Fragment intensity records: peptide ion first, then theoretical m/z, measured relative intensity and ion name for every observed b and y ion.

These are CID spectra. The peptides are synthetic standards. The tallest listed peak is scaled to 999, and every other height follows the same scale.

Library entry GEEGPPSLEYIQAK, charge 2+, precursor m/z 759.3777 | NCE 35
218.150 10 (y2)
316.114 19 (b3)
346.208 90 (y3)
373.135 22 (b4)
459.293 86 (y4)
470.188 19 (b5)
476.261 1 (y8++)
524.787 17 (y9++)
567.241 19 (b6)
573.314 999 (y10++)
601.824 201 (y11++)
622.356 179 (y5)
654.273 44 (b7)
666.346 327 (y12++)
730.867 13 (y13++)
751.398 237 (y6)
767.357 22 (b8)
864.483 110 (y7)
896.400 68 (b9)
951.515 74 (y8)
1048.567 174 (y9)
1059.463 56 (b10)
1145.620 238 (y10)
1172.547 120 (b11)
1202.642 209 (y11)
1300.606 65 (b12)
1331.684 21 (y12)
1371.643 44 (b13)

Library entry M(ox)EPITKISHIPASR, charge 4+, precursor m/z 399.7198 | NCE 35
167.098 12 (y3++)
175.119 12 (y1)
215.624 387 (y4++)
227.466 8 (y6+++)
262.151 20 (y2)
272.166 46 (y5++)
277.085 35 (b2)
294.171 6 (y8+++)
333.188 60 (y3)
336.870 6 (y9+++)
340.696 5 (y6++)
351.851 37 (b9+++)
358.686 9 (b6++)
370.552 12 (y10+++)
384.212 999 (y7++)
389.546 272 (b10+++)
408.247 12 (y11+++)
415.228 1 (b7++)
421.897 2 (b11+++)
430.241 442 (y4)
440.598 267 (y12+++)
440.754 267 (y8++)
445.576 34 (b12+++)
474.587 1 (b13+++)
483.612 10 (y13+++)
487.222 14 (b4)
504.801 15 (y9++)
527.273 430 (b9++)
543.325 11 (y5)
555.325 23 (y10++)
583.816 162 (b10++)
588.270 6 (b5)
632.342 1 (b11++)
660.393 1 (y12++)
680.384 9 (y6)
711.376 1 (b13++)
716.365 1 (b6)
829.449 1 (b7)
880.500 1 (y8)
916.481 2 (b8)
1053.540 1 (b9)

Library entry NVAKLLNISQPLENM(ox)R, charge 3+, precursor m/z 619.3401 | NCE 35
175.119 3 (y1)
207.129 2 (b4++)
214.119 68 (b2)
285.156 13 (b3)
322.154 9 (y2)
339.666 9 (y5++)
377.235 15 (b7++)
388.192 795 (y6++)
413.251 14 (b4)
433.777 113 (b8++)
436.197 54 (y3)
452.221 116 (y7++)
477.293 90 (b9++)
495.737 56 (y8++)
526.335 45 (b5)
541.322 347 (b10++)
552.279 49 (y9++)
565.240 85 (y4)
589.848 40 (b11++)
609.301 119 (y10++)
639.419 129 (b6)
646.390 45 (b12++)
665.843 12 (y11++)
678.324 38 (y5)
710.912 83 (b13++)
722.385 23 (y12++)
753.462 78 (b7)
767.933 24 (b14++)
775.377 999 (y6)
786.432 10 (y13++)
821.951 316 (y14++)
841.451 28 (b15++)
866.546 97 (b8)
871.485 2 (y15++)
903.435 59 (y7)
953.578 69 (b9)
990.467 41 (y8)
1081.636 241 (b10)
1103.551 1 (y9)
1291.773 1 (b12)

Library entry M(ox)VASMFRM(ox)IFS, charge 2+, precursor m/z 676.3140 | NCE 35
247.111 38 (b2)
253.118 117 (y2)
318.148 51 (b3)
366.202 5 (y3)
405.180 11 (b4)
420.199 2 (b7++)
474.228 21 (y7++)
493.716 173 (b8++)
513.238 73 (y4)
536.221 376 (b5)
550.258 454 (b9++)
553.262 23 (y9++)
623.793 999 (b10++)
669.339 40 (y5)
683.289 5 (b6)
816.407 92 (y6)
839.390 32 (b7)
947.448 42 (y7)
986.426 72 (b8)
1034.480 105 (y8)
1099.510 388 (b9)
1105.517 97 (y9)
1204.585 2 (y10)
1246.578 2 (b10)

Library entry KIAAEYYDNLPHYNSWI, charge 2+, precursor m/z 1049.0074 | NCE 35
313.223 10 (b3)
384.261 20 (b4)
405.213 13 (y3)
513.303 57 (b5)
515.261 7 (y8++)
519.256 6 (y4)
572.283 14 (y9++)
591.295 2 (b10++)
639.822 8 (b11++)
676.366 106 (b6)
682.320 43 (y5)
708.351 78 (b12++)
711.328 17 (y11++)
789.883 70 (b13++)
819.378 77 (y6)
839.430 141 (b7)
846.904 234 (b14++)
857.381 16 (y13++)
890.420 184 (b15++)
892.899 39 (y14++)
916.431 999 (y7)
928.418 21 (y15++)
954.457 320 (b8)
983.460 539 (b16++)
984.960 144 (y16++)
1029.515 130 (y8)
1068.500 71 (b9)
1143.558 231 (y9)
1181.584 758 (b10)
1258.585 167 (y10)
1278.636 40 (b11)
1415.695 151 (b12)
1421.648 152 (y11)
1578.759 112 (b13)
1584.712 116 (y12)
1692.802 17 (b14)
1713.754 49 (y13)
1779.834 9 (b15)
1784.792 48 (y14)
1855.829 38 (y15)
1968.913 8 (y16)

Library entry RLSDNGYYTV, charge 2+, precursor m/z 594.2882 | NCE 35
219.134 156 (y2)
270.192 6 (b2)
322.162 1 (b6++)
357.224 11 (b3)
382.197 119 (y3)
403.693 8 (b7++)
472.251 41 (b4)
485.225 65 (b8++)
535.749 999 (b9++)
545.261 87 (y4)
602.282 1 (y5)
643.316 14 (b6)
716.325 16 (y6)
806.379 208 (b7)
831.352 2 (y7)
918.384 3 (y8)
969.442 392 (b8)
1070.490 76 (b9)

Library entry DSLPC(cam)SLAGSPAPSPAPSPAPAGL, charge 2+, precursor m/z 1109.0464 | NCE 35
316.150 9 (b3)
357.213 155 (y4)
413.203 7 (b4)
428.250 26 (y5)
525.303 156 (y6)
573.234 119 (b5)
612.335 28 (y7)
660.266 38 (b6)
709.388 396 (y8)
773.350 283 (b7)
780.425 25 (y9)
844.387 402 (b8)
877.478 330 (y10)
901.408 176 (b9)
964.510 83 (y11)
988.440 999 (b10)
1061.563 876 (y12)
1085.493 69 (b11)

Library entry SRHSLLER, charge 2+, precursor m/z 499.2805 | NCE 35
175.119 366 (y1)
244.140 259 (b2)
291.161 16 (b5++)
304.162 104 (y2)
309.184 13 (y5++)
381.199 89 (b3)
417.246 110 (y3)
468.231 999 (b4)
530.330 73 (y4)
581.315 203 (b5)
617.362 377 (y5)
694.399 156 (b6)
754.421 528 (y6)
823.442 583 (b7)
910.522 9 (y7)